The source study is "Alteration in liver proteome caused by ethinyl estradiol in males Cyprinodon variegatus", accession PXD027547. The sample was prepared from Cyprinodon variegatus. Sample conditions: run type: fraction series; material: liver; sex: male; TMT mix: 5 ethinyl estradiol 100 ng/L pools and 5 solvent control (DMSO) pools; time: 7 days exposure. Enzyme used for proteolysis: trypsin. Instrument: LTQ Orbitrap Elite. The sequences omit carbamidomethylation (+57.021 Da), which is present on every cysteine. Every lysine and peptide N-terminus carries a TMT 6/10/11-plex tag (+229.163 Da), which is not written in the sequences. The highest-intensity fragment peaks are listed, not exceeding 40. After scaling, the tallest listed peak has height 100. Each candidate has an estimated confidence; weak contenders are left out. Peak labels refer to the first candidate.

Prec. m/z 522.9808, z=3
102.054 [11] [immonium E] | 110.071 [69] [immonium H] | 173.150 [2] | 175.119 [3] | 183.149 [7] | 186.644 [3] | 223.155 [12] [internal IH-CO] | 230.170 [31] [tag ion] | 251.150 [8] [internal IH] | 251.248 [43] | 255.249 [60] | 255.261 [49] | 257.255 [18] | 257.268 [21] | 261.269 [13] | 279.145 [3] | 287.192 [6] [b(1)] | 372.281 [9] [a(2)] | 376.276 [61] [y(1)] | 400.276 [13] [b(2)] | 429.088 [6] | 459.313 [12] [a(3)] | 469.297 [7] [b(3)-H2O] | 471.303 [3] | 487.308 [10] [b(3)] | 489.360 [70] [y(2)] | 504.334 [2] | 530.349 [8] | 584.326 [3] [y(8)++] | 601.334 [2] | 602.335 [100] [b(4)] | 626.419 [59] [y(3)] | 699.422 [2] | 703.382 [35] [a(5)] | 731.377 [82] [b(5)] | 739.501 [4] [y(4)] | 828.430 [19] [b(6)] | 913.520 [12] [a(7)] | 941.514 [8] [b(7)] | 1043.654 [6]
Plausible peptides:
1. GISDEPIHLK, 99%
Monoisotopic mass: 1565.9183 Da; Error: +1.5 ppm; Matched intensity: 72%; Backbone bonds with an ion: 9 of 9; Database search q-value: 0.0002; Stretches of unproven order: none